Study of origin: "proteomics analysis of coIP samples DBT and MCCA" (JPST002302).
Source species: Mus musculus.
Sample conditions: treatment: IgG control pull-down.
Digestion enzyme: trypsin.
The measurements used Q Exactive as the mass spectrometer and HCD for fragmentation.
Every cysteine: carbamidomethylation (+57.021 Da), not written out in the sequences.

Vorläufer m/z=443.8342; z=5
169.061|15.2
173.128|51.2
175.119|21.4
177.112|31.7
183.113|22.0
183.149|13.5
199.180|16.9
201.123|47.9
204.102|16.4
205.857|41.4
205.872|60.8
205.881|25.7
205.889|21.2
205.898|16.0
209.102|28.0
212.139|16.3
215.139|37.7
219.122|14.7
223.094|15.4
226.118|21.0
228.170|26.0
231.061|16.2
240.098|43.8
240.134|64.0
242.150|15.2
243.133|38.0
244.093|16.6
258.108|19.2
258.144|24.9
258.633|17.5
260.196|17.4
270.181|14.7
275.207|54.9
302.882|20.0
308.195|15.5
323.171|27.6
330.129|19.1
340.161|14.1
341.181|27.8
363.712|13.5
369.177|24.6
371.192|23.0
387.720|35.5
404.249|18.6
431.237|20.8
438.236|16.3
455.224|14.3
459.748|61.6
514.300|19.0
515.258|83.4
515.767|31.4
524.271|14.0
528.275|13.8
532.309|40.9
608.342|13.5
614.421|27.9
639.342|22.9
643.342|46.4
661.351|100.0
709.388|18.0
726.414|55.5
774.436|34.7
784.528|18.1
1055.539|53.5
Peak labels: 275.207 = y2, 404.249 = y3, 532.309 = y4, 661.351 = y5, 774.436 = y6, 387.720 = y6^2, 431.237 = y7^2, 459.748 = y8^2, 524.271 = y9^2, 228.170 = b2, 726.414 = b6, 363.712 = b6^2, 1055.539 = b9, 528.275 = b9^2, 514.300 = y4-18, 258.144 = y4-17^2, 643.342 = y5-18, 515.258 = y9-18^2, 709.388 = b6-17, 330.129 = VDD internal, 371.192 = LEQ internal
Peptide candidates:
1. VKLEQQVDDLEGSLEQEKK 99%
Modified residues: none
Chemical formula: C94H159N25O36
Precursor error: -1.5 ppm
Bonds covered: 11 of 18
Order taken from the database: V1-K2, L3-Q6, V7-D9